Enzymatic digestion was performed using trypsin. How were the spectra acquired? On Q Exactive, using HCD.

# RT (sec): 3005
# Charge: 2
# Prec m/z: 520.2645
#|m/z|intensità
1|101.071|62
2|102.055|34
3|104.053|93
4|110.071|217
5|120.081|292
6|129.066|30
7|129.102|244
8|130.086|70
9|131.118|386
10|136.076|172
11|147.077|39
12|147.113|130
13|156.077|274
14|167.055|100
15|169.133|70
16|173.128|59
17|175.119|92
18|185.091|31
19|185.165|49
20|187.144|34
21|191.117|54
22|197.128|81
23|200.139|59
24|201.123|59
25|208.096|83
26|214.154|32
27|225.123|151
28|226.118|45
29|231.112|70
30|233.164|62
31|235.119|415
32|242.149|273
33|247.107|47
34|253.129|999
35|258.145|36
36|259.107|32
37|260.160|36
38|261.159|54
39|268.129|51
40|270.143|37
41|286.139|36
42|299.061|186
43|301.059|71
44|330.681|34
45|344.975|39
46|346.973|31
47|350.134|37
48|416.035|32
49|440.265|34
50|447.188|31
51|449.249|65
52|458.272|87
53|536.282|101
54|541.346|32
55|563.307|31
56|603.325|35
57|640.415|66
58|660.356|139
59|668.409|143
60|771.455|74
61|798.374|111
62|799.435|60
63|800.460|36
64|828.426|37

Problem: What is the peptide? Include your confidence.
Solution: LQFDSPVPH
ID confidence: 98%

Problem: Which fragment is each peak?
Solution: 253.129 [y2], 235.119 [y2-18], 120.081 [Imm-F], 156.077 [y1], 242.149 [b2], 110.071 [Imm-H], 225.123 [b2-17], 798.374 [y7], 536.282 [y5], 449.249 [y4], 101.071 [Imm-Q], 350.134 [int. FDS], 214.154 [a2], 447.188 [int. FDSP]

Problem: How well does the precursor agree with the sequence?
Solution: theoretical_mz=520.2640; error=+1.0 ppm.

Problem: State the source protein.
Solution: Pyruvate kinase (Pyk, O62619), residues 36 to 44.

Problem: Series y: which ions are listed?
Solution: y1, y2, y4, y5 and y7.